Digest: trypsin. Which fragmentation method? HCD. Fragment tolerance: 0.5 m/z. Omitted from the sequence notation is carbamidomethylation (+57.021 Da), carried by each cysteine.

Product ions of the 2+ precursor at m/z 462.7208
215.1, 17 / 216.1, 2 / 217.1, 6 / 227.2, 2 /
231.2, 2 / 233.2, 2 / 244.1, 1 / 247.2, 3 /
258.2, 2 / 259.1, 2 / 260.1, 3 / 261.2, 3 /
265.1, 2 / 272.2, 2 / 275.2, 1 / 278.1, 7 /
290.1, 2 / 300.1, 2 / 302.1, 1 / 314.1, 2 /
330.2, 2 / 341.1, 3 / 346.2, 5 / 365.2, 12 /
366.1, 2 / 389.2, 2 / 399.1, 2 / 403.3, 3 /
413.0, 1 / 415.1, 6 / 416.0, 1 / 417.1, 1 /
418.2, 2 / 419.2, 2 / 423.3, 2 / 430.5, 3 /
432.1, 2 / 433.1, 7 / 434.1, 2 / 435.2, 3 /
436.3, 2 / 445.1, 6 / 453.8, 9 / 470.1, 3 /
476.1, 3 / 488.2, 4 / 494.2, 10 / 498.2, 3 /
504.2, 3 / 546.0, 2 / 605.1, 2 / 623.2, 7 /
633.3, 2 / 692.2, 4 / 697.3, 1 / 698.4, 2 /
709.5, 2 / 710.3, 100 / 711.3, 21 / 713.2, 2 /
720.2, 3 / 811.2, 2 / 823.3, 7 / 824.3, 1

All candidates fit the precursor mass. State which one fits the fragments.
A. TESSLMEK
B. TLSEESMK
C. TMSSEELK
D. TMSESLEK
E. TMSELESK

B
Matching the b and y ions to the spectrum gives 3 for A, 9 for B, 6 for C, 6 for D and 5 for E.

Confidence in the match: almost certain
Labelled peaks: [(215.1, "b2"), (260.1, "y2-H2O"), (278.1, "y2"), (365.2, "y3"), (366.1, "y3 iso1"), (453.8, "parent-H2O 2+"), (476.1, "y4-H2O"), (494.2, "y4"), (623.2, "y5"), (692.2, "y6-H2O"), (710.3, "y6"), (711.3, "y6 iso1"), (823.3, "y7"), (824.3, "y7 iso1")]